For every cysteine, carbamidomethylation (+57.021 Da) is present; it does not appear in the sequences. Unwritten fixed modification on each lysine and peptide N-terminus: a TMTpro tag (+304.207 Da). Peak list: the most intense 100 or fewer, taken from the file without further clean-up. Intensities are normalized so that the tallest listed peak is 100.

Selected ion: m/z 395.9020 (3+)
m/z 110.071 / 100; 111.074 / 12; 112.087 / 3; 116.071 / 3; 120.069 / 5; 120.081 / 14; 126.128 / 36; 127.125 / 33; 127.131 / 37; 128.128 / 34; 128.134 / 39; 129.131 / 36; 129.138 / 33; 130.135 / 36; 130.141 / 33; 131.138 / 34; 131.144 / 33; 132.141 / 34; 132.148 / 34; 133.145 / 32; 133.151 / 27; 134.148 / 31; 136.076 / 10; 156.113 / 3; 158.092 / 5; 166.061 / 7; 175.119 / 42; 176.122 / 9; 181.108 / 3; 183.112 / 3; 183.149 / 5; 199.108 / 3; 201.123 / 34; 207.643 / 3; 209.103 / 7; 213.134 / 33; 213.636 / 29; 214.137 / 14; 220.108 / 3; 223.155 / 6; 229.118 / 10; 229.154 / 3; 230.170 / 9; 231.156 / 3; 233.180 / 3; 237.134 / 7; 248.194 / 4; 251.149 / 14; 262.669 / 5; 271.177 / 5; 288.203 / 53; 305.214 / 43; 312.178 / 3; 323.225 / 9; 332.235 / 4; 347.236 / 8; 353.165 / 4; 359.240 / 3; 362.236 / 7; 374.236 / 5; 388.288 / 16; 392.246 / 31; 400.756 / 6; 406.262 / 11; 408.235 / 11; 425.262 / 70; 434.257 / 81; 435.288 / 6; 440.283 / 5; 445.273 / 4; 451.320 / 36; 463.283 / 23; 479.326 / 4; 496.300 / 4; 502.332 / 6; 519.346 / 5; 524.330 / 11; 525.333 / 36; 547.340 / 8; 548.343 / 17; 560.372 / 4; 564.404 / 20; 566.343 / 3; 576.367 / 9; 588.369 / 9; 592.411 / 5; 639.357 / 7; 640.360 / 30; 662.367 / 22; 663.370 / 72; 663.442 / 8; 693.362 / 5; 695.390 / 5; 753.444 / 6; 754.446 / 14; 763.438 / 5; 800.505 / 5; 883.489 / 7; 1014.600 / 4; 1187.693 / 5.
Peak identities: y(1) +R (175.12) | y(2) +L (288.20) | y(3) +H (425.26) | y(3)++ (213.13) | y(4) +V (524.33) | y(4)++ (262.67) | y(5) +D (639.36) | b(1) +E (434.26) | b(2) +L (547.34) | b(3) +D (662.37) | y(1)-NH3 (158.09) | y(2)-NH3 (271.18) | y(3)-NH3 (408.24) | a(1) (406.26) | a(2) (519.35) | internal-LD-CO (201.12) | internal-HL-CO (223.16) | internal-LD (229.12) | internal-VH (237.13) | internal-HL (251.15) | immonium H (110.07) | immonium R-NH3 (112.09) | intact tag (305.21) | reporter ion (126.13) | reporter ion (127.13) | reporter ion (127.13) | reporter ion (128.13) | reporter ion (128.13) | reporter ion (129.13) | reporter ion (129.14) | reporter ion (130.14) | reporter ion (130.14) | reporter ion (131.14) | reporter ion (131.14) | reporter ion (132.14) | reporter ion (132.15) | reporter ion (133.15) | reporter ion (133.15) | reporter ion (134.15) | immonium H M+1 (111.07) | y(1) M+1 (176.12)
Putative peptide: ELDVHLR
Certainty: 0.99
Chemical formula: C46[13C]7H89N13[15N]2O15 | Precursor error: +0.3 ppm | Intensity explained: 66% | Bonds covered: 6 of 6 | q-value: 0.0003 | Neutral mass: 1184.684 Da | Residues the ladder does not order: none

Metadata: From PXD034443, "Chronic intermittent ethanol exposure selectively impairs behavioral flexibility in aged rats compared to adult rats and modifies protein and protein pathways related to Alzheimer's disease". The sample under study is from Rattus norvegicus. The sample: material: hippocampus; time: young adult (8 weeks old at start); tmt mix: ethanol gavage and water gavage rats; fraction: 18. Cleavage enzyme: trypsin. MS/MS acquired on Q Exactive HF.